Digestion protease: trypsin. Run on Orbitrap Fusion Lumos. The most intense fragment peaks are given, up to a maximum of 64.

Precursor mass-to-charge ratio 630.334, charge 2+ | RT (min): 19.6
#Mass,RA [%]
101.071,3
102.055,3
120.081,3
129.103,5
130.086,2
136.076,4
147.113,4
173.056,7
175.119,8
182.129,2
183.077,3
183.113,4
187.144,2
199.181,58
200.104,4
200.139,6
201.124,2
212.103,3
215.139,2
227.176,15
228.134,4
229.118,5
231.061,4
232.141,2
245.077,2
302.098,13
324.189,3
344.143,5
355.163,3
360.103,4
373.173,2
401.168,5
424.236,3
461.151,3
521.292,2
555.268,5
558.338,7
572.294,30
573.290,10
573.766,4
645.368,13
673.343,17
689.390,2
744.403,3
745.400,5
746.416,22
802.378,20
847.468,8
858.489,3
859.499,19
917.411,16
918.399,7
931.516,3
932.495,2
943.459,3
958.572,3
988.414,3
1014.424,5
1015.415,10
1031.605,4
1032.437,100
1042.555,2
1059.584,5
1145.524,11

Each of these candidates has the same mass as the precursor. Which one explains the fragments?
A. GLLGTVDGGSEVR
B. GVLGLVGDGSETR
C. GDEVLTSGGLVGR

GDEVLTSGGLVGR, listed as C. Tally of matched b and y ions: 1 for A, 1 for B and 10 for C.

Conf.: confident
Assigned peaks:
Imm-E 102.055
b2 173.056
y1 175.119
y2 232.141
b3 302.098
a4 373.173
b4 401.168
y6 558.338
y7 645.368
y8 746.416
y9 859.499
y10 958.572
Probably co-isolated: ILDDETPNWR/2 at m/z 629.81, with b2 227.176, y4 572.294, y5 673.343, y7 917.411, y8 1032.437, y9 1145.524